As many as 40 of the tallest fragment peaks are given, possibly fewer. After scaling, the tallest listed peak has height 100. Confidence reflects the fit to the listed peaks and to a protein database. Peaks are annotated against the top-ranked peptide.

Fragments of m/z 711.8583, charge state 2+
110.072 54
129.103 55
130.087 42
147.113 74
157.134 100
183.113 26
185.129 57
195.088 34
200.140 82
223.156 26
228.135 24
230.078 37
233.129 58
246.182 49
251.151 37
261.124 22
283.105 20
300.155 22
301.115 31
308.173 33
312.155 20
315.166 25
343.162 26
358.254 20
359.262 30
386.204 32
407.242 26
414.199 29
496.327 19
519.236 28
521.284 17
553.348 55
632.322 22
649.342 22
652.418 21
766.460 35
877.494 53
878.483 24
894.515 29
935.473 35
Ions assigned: 200.140: a2, 147.113: y1, 129.103: y1-H2O, 130.087: y1-NH3, 935.473: y8, 228.135: b2, 632.322: y5
ID: NLPYTTTDEQLK
Confidence: probable, 90%
Modified residues: none
Formula: C62H99N15O23
Theoretical neutral mass: 1421.7038 Da
Precursor mass error: -1.2 ppm
Matched intensity: 23%
Protein match: Nucleolar protein 4 (NCU06217, Q7SBA6)
Protein positions: 347-358
Order taken from the database: N1-L2, P3-Y4, D8-L11

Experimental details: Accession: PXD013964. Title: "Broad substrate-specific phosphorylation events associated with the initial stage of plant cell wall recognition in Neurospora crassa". Organism of origin: Neurospora crassa. Sample details: strain: FGSC 2489; genotype: wild type; medium: Vogel's salts, pre-grown on 2% sucrose; treatment: D-xylose; dose: 2 mM; time: 2 minute. Protease for the digest: trypsin. The mass spectrometer was Q Exactive.